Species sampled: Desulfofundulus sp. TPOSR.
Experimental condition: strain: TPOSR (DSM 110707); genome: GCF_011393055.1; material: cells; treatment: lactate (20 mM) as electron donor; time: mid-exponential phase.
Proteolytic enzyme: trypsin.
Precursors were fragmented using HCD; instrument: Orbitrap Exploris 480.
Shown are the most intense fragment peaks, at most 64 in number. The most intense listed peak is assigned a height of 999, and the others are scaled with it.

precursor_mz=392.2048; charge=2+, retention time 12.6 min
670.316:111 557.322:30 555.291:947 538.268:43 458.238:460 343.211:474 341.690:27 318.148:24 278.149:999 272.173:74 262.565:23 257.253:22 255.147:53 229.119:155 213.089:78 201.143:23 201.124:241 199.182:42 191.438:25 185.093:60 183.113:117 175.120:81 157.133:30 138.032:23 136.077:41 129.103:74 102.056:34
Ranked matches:
1. IDPDAPR - 0.99
Modified residues: none | Chemical formula: C33H54N10O12 | Monoisotopic mass: 782.3923 Da | Mass error: +3.5 ppm | Precursor neutral mass: 782.395 Da | Specificity: one end was not made by the enzyme | Stretches of unproven order: none
Fragment annotation:
- 175.120: y1
- 272.173: y2
- 343.211: y3
- 458.238: y4
- 555.291: y5
- 278.149: y5²⁺
- 670.316: y6
- 229.119: b2
- 255.147: y2-NH3
- 538.268: y5-NH3
- 201.124: a2
- 185.093: internal DP-CO
- 213.089: internal DP